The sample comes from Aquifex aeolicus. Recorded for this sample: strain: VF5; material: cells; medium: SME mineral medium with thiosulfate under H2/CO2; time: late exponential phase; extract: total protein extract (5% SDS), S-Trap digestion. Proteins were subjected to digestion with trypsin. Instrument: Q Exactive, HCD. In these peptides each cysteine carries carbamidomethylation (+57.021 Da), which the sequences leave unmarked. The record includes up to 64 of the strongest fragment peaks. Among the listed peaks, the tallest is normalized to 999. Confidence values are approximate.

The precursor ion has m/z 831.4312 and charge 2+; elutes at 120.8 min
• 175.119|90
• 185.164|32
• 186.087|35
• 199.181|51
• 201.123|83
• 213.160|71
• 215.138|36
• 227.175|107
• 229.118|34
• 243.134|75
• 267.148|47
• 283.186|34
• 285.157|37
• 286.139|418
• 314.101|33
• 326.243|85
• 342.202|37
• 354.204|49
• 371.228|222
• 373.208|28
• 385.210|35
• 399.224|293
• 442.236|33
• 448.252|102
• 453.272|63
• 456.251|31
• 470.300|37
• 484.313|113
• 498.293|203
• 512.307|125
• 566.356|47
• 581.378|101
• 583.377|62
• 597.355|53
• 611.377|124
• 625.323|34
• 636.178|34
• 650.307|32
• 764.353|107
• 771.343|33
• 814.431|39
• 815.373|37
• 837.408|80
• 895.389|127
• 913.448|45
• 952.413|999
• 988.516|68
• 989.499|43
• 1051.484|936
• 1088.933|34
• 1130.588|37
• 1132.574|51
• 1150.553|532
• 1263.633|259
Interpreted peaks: {"y1 +R": 175.12, "y4 +SSV": 448.25, "y6 +SD": 650.31, "y7 +N": 764.35, "y8 +M": 895.39, "y9 +G": 952.41, "y10 +V": 1051.48, "y11 +V": 1150.55, "y12 +L": 1263.63, "b3 +LGD": 286.14, "b4 +I": 399.22, "b5 +L": 512.31, "b6 +V": 611.38, "a4": 371.23, "a5": 484.31, "a6": 583.38, "int. LV-CO": 185.16, "int. IL-CO": 199.18, "int. DI-CO": 201.12, "int. LV": 213.16, "int. IL": 227.18, "int. DI": 229.12, "int. ILV": 326.24, "int. DIL": 342.20}
Ranking:
  LGDILVVGMNSDSSVR (99%)
Modified residues: none | Elemental formula: C69H120N20O25S | Bonds covered: 10 of 15 | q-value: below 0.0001 | From protein: D-glycero-beta-D-manno-heptose 1-phosphate adenylyltransferase (tagD1, O66572) | Position in protein: 45-60 | Taxon: Aquifex aeolicus | Order not fixed by the main ion series: L1-D3, S11-D12, S13-V15